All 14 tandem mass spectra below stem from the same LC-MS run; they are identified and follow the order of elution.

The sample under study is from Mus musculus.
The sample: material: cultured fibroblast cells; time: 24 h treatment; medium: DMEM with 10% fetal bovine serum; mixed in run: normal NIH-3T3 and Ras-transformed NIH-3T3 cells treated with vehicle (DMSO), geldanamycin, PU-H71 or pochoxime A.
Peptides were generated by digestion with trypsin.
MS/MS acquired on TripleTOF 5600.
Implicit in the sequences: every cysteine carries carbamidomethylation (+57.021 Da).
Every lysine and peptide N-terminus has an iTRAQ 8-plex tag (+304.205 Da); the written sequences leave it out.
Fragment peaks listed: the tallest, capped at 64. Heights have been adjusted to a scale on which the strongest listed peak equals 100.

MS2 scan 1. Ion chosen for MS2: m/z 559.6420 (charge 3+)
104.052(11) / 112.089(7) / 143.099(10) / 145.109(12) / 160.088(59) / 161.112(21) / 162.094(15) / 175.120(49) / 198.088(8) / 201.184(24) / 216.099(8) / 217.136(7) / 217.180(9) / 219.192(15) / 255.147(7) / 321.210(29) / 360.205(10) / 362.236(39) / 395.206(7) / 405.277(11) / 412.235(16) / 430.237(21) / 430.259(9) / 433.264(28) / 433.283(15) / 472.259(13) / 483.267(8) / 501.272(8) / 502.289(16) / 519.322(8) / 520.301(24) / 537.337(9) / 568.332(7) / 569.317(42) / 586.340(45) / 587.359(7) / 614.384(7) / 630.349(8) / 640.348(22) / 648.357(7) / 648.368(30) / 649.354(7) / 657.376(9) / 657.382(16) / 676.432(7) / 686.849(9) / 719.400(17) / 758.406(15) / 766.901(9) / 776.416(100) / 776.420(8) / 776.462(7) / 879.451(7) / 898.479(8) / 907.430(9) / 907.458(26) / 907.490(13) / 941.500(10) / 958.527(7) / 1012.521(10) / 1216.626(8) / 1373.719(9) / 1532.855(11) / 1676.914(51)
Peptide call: GASQAGMLAPGTRR
Match probability: 0.99
Fragment assignments:
- imm(M), 104.05
- y1, 175.12
- int(SQ-H2O), 198.09
- int(SQ), 216.10
- b1, 362.24
- a2, 405.28
- b2, 433.26
- y4-NH3, 472.26
- b3-H2O, 502.29
- b3, 520.30
- y5-H2O, 568.33
- y5-NH3, 569.32
- y5, 586.34
- b4-H2O, 630.35
- y6-NH3, 640.35
- b4, 648.36
- y13-H2O++, 649.35
- y6, 657.38
- b5, 719.40
- b6-H2O, 758.41
- b6, 776.42
- b7, 907.46
- y9-NH3, 941.50
- y9, 958.53
- y10-NH3, 1012.52
- precursor, 1676.91

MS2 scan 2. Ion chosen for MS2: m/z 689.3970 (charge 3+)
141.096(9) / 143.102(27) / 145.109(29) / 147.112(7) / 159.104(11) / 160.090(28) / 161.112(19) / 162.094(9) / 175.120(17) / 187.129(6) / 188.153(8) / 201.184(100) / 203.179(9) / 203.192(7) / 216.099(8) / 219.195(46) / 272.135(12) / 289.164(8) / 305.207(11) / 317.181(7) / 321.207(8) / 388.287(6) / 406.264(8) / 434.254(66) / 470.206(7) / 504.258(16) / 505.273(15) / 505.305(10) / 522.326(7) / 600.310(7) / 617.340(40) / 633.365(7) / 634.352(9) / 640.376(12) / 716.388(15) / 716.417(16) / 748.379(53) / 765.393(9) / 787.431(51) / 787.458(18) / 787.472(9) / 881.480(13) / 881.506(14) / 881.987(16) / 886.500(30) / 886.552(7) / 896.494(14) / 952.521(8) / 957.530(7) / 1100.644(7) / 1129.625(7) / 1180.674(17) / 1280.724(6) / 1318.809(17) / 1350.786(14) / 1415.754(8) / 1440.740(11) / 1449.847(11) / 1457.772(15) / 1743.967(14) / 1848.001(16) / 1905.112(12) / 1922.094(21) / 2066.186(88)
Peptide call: EAQDKVAVLSQNR
Match probability: 0.99
Fragment assignments:
- y1, 175.12
- y2-NH3, 272.14
- y2, 289.16
- a1, 406.26
- b1, 434.25
- y4, 504.26
- y5-NH3, 600.31
- y5, 617.34
- b6++, 640.38
- y6, 716.42
- b4, 748.38
- y7, 787.43
- y8, 886.50
- b5, 1180.67
- y9, 1318.81
- b7, 1350.79
- b8, 1449.85
- precursor, 2066.19

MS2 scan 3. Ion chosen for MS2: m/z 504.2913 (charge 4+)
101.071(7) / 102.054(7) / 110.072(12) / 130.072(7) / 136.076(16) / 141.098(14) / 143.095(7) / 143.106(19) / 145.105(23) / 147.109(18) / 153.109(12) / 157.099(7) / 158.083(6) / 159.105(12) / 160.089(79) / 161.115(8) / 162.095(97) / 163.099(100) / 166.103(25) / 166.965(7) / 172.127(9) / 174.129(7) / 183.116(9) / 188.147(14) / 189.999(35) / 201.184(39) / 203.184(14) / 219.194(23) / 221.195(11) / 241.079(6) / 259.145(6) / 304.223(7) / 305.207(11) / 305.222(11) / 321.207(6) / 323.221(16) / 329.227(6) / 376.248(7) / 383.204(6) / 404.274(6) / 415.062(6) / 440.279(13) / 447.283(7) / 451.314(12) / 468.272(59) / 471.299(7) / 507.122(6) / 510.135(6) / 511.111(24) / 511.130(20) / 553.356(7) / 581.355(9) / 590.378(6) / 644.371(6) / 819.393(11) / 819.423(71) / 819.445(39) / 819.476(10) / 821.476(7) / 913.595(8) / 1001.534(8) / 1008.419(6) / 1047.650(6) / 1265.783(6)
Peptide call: YLQEEVNINRK
Match probability: 0.90
Fragment assignments:
- imm(Q), 101.07
- imm(E), 102.05
- imm(Y), 136.08
- a1, 440.28
- y1, 451.31
- b1, 468.27
- a2, 553.36
- b2, 581.36
- y8-H2O++, 644.37
- y6, 1047.65

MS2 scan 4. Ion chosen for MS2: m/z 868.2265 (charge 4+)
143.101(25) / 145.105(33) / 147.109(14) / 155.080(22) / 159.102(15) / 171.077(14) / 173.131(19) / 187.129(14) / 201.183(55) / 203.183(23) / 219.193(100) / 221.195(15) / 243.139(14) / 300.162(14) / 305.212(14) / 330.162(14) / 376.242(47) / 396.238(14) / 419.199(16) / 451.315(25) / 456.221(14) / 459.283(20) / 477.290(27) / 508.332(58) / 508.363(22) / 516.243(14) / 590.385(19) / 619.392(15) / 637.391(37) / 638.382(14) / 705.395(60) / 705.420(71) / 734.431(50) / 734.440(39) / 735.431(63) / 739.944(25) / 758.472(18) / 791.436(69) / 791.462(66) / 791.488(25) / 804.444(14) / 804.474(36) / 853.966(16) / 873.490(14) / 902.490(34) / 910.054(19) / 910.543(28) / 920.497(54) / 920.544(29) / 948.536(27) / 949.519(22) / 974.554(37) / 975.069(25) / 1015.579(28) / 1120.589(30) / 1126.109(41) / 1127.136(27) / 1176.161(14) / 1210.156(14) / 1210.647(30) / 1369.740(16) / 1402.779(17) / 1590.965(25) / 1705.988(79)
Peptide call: ATIDVSGPKLDIETSDVSLEGPEGK
Match probability: 0.99
Fragment assignments:
- int(GP), 155.08
- intact tag, 305.21
- y5++, 396.24
- y1, 451.32
- b2-H2O, 459.28
- b2, 477.29
- y2, 508.33
- b3, 590.39
- y3, 637.39
- b4, 705.42
- y4, 734.43
- int(PKLD), 758.47
- y5, 791.46
- b5, 804.47
- b6-H2O, 873.49
- y6-H2O, 902.49
- b12++, 910.05
- y6, 920.50
- b7, 948.54
- b13++, 974.55
- y7-H2O, 1015.58
- b16++, 1126.11
- b18-H2O++, 1210.16
- b18-NH3++, 1210.65
- b10, 1590.97
- b11, 1705.99

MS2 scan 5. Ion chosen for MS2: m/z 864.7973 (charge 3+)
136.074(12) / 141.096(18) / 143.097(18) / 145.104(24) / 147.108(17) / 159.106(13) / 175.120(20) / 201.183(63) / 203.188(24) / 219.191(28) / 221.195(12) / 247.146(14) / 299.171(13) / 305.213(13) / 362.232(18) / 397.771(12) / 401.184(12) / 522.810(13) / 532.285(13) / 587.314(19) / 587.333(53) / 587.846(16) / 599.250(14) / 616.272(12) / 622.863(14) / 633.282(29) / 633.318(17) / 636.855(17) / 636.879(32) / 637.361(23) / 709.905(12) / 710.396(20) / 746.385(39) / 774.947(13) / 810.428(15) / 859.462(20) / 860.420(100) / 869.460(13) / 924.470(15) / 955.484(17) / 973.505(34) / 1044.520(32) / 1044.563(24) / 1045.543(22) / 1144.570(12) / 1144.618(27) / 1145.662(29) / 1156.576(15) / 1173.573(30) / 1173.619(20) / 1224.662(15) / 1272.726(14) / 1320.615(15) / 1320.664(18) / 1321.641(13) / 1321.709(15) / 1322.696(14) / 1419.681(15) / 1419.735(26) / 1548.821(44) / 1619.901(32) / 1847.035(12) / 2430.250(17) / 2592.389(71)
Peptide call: GKYSEVFEAINITNNER
Match probability: 0.99
Fragment assignments:
- imm(Y), 136.07
- y1, 175.12
- int(AIN), 299.17
- intact tag, 305.21
- b1, 362.23
- b2++, 397.77
- y3-NH3, 401.18
- b4++, 522.81
- b5++, 587.33
- y5-NH3, 616.27
- b6++, 636.88
- b7++, 710.40
- y6, 746.39
- y7, 860.42
- y8-H2O, 955.48
- y8, 973.51
- y9, 1044.56
- y10-NH3, 1156.58
- y10, 1173.57
- b6, 1272.73
- y11, 1320.66
- y12, 1419.74
- b9, 1619.90
- b11, 1847.04
- precursor, 2592.39

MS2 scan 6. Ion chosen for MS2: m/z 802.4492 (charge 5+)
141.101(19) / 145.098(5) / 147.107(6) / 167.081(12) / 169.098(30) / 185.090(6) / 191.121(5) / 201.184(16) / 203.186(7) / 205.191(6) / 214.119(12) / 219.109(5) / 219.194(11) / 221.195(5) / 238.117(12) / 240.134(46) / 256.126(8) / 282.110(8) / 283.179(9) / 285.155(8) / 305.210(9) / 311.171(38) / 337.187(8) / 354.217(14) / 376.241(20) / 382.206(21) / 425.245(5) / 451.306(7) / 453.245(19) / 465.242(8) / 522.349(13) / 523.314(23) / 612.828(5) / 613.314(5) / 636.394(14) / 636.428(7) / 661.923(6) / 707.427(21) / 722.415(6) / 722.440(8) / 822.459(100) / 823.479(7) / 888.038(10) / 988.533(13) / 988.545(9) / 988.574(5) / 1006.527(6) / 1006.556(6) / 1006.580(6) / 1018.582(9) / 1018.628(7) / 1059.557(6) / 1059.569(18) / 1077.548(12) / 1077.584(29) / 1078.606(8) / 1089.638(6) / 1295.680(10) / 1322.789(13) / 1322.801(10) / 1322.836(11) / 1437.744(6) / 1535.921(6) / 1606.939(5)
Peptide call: AFLADPSAFAAAAPAAAATTAAPAAAAAPAKAEAK
Match probability: 0.90
Fragment assignments:
- int(AAA), 214.12
- int(PSA-H2O), 238.12
- int(AAP), 240.13
- int(PSA), 256.13
- int(AAAA), 285.16
- intact tag, 305.21
- int(AAAP), 311.17
- b1, 376.24
- int(PAAAA), 382.21
- y1, 451.31
- int(PAAAAA), 453.25
- y2, 522.35
- b2, 523.31
- b3, 636.39
- y7++, 661.92
- b4, 707.43
- y4, 722.44
- b5, 822.46
- y13++, 888.04
- b7-H2O, 988.55
- b7, 1006.56
- b8-H2O, 1059.57
- b8, 1077.58
- b10, 1295.68
- y7, 1322.84
- b12, 1437.74
- y10, 1535.92
- y11, 1606.94

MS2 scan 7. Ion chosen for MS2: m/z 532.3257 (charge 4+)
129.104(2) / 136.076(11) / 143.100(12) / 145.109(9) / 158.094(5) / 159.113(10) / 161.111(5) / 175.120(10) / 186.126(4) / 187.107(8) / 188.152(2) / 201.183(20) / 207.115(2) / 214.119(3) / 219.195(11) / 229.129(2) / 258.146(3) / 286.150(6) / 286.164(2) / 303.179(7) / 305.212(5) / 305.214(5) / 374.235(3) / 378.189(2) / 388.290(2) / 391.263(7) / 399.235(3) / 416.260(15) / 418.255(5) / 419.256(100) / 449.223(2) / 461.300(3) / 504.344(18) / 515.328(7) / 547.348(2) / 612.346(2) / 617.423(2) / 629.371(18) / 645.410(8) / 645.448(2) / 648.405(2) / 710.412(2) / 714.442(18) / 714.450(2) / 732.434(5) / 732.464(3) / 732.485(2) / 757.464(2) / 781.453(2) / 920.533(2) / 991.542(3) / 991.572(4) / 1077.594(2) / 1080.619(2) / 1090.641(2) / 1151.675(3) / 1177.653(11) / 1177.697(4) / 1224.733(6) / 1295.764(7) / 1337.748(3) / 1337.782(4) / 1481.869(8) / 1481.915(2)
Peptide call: NLLSVAYKNVIGAR
Match probability: 0.99
Fragment assignments:
- imm(Y), 136.08
- y1-NH3, 158.09
- int(SV-CO), 159.11
- y1, 175.12
- int(SV), 187.11
- int(NV), 214.12
- y2-NH3, 229.13
- int(SVA), 258.15
- y3-NH3, 286.15
- y3, 303.18
- intact tag, 305.21
- a1, 391.26
- y4-NH3, 399.24
- y4, 416.26
- b1, 419.26
- a2, 504.34
- y5, 515.33
- int(KN), 547.35
- y6-NH3, 612.35
- a3, 617.42
- y6, 629.37
- int(YKN), 710.41
- b4-H2O, 714.44
- y11-H2O++, 732.43
- b4, 732.46
- int(AYKN), 781.45
- y8, 1224.73
- y9, 1295.76
- y11, 1481.87

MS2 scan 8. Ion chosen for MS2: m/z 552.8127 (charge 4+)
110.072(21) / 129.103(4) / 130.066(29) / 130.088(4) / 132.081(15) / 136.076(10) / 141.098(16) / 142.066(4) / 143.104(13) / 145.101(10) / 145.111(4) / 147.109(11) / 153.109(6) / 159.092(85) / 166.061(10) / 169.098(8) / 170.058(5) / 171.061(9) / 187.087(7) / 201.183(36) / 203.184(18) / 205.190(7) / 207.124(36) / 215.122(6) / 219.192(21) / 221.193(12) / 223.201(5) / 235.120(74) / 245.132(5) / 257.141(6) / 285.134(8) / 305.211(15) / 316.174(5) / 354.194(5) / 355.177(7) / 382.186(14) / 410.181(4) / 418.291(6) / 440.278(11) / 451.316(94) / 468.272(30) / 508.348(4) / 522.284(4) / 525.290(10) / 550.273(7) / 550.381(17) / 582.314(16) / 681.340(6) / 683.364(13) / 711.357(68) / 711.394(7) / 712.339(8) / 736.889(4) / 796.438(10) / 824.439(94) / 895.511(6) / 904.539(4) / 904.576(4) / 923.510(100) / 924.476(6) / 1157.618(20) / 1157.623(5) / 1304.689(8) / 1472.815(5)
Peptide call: YGGELVPHFPAWVK
Match probability: 0.99
Fragment assignments:
- imm(H), 110.07
- imm(Y), 136.08
- imm(W), 159.09
- int(HF), 285.13
- intact tag, 305.21
- int(PHF), 382.19
- a1, 440.28
- y1, 451.32
- b1, 468.27
- b2, 525.29
- int(PHFPA), 550.27
- y2, 550.38
- b3, 582.31
- a4, 683.36
- b4, 711.36
- b11++, 736.89
- b5, 824.44
- a6, 895.51
- y5, 904.54
- b6, 923.51
- b8, 1157.62
- b9, 1304.69

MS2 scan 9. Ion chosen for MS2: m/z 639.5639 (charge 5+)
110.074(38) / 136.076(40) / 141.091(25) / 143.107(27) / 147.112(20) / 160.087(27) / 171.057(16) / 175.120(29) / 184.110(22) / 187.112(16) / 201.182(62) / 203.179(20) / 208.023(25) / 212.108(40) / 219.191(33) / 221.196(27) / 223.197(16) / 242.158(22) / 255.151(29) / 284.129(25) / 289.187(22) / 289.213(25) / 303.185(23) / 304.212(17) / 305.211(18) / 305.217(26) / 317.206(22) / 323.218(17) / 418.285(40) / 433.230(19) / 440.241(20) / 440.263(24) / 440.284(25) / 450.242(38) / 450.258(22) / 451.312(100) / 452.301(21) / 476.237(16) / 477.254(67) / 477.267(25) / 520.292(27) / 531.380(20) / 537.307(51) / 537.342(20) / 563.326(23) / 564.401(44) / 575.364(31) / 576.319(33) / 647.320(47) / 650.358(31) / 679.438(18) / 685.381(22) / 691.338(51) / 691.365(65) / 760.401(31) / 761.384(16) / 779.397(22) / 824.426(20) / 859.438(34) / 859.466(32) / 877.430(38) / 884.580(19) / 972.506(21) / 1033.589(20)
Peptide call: GDVDVSIPNIEGDLKGPSLDIK
Match probability: 0.90
Fragment assignments:
- intact tag, 305.22
- y5++, 440.28
- y1, 451.31
- b2, 477.27
- y2, 564.40
- b3, 576.32
- y3, 679.44
- b4, 691.37
- b6-H2O, 859.44

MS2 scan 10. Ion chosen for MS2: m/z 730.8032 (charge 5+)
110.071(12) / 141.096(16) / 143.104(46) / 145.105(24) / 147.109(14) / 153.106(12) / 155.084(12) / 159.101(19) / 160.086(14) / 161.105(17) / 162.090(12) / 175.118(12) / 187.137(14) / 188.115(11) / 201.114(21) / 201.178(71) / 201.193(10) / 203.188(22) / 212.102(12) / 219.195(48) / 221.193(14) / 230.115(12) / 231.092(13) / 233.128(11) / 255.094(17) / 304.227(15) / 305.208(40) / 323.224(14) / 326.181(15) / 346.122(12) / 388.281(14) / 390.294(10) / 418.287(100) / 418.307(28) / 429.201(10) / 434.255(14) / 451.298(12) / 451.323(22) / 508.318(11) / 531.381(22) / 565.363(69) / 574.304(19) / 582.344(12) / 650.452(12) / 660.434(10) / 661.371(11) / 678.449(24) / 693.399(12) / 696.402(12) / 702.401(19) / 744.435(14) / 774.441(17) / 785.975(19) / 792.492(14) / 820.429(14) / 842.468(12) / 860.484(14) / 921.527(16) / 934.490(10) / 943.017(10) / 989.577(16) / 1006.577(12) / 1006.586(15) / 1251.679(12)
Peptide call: LFLNETQTQEITEDIPMKTLNMK
Match probability: 0.90
Fragment assignments:
- a1, 390.29
- y1, 451.32
- b2, 565.36
- a3, 650.45
- b3-H2O, 660.43
- b3, 678.45
- y3, 696.40
- y8++, 785.98
- b4, 792.49
- b5, 921.53
- b8, 1251.68

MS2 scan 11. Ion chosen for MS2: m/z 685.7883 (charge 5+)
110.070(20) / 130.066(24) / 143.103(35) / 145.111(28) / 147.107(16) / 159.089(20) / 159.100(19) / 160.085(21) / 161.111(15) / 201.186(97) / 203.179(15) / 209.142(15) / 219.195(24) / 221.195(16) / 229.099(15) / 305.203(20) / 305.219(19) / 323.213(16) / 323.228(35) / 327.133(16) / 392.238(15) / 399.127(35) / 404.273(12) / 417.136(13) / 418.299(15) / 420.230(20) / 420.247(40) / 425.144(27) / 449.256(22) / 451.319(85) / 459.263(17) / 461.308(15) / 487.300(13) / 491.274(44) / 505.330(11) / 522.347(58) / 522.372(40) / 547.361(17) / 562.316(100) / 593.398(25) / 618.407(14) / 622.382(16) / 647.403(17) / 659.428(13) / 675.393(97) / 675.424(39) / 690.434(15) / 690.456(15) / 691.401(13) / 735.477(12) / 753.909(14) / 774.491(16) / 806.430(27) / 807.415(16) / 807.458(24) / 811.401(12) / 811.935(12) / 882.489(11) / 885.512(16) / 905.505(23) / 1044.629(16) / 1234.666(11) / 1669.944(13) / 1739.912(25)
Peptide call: DAALMVTNDGATILKNIGVDNPAAK
Match probability: 0.90
Fragment assignments:
- a1, 392.24
- b1, 420.25
- y1, 451.32
- b2, 491.27
- y2-NH3, 505.33
- y2, 522.35
- b3, 562.32
- y3, 593.40
- a4, 647.40
- b4, 675.39
- y4, 690.46
- b5, 806.43
- b6, 905.51

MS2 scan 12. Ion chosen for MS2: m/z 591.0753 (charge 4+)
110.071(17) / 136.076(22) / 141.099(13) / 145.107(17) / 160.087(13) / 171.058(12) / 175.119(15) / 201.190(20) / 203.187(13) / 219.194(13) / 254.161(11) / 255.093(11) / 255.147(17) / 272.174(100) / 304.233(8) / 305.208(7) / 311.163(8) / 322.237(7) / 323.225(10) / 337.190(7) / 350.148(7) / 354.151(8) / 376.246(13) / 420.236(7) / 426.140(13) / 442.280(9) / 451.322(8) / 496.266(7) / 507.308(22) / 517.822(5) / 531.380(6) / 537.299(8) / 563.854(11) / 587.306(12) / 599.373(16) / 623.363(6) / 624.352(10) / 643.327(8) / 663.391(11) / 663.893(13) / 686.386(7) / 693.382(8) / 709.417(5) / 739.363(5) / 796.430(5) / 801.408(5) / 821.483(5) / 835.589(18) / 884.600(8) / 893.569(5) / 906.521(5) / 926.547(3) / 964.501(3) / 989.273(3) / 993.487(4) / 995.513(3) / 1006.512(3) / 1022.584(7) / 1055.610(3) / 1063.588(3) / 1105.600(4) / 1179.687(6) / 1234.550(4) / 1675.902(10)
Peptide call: FKEIAEAYDVLSDPR
Match probability: 0.99
Fragment assignments:
- imm(Y), 136.08
- y1, 175.12
- y2-H2O, 254.16
- y2-NH3, 255.15
- y2, 272.17
- b3++, 507.31
- b4++, 563.85
- y5, 587.31
- b5++, 599.37
- b6++, 663.89
- y6, 686.39
- y13++, 739.36
- y7, 801.41
- b9, 1675.90

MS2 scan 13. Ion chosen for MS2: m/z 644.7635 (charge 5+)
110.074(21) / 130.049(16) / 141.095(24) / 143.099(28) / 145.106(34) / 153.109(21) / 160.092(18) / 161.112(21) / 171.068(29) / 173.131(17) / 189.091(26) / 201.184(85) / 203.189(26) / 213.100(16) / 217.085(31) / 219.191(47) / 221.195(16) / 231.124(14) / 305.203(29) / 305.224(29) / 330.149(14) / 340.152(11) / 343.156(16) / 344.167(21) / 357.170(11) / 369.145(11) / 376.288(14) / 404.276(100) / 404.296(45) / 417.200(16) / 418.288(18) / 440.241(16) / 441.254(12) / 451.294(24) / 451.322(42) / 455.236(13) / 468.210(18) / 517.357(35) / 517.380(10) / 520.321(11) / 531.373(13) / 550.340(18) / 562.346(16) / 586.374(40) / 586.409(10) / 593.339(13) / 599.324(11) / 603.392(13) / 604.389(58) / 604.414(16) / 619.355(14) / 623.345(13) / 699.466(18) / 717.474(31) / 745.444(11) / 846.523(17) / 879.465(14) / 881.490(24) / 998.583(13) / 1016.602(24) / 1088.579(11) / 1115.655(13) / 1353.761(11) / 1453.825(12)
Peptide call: VLSLETSVSELSSQLNESKEK
Match probability: 0.90
Fragment assignments:
- int(LNE), 357.17
- a1, 376.29
- b1, 404.28
- y1, 451.32
- b2, 517.36
- y4++, 550.34
- y2-H2O, 562.35
- b3-H2O, 586.37
- b3, 604.39
- b4-H2O, 699.47
- b4, 717.47
- b5, 846.52
- b8-H2O, 1115.66

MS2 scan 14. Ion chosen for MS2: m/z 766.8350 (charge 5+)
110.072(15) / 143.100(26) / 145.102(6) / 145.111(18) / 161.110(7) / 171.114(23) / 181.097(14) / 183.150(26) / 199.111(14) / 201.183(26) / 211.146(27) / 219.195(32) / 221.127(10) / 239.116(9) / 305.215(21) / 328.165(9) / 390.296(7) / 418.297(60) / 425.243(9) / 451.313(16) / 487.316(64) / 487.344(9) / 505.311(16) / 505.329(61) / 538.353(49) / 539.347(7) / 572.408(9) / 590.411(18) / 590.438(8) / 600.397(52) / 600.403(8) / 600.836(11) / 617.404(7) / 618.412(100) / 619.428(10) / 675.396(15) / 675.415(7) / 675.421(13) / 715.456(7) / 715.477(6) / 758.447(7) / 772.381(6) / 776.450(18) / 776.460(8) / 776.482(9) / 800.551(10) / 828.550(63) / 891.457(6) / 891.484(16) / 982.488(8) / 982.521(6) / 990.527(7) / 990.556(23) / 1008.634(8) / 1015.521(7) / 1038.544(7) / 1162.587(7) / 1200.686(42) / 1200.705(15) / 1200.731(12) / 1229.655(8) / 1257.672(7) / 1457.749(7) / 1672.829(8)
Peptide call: ISLPLPTFSSLNLRETNLESLPLVDTHSK
Match probability: 0.90
Fragment assignments:
- imm(H), 110.07
- int(TH), 239.12
- intact tag, 305.22
- a1, 390.30
- b1, 418.30
- y1, 451.31
- b2-H2O, 487.32
- b2, 505.33
- y2, 538.35
- a3, 590.41
- b3-H2O, 600.40
- y8++, 600.84
- b3, 618.41
- y3, 675.42
- b4, 715.46
- y4-H2O, 758.45
- y4, 776.46
- a5, 800.55
- b5, 828.55
- y5, 891.48
- y6, 990.56
- b7-H2O, 1008.63
- y8, 1200.69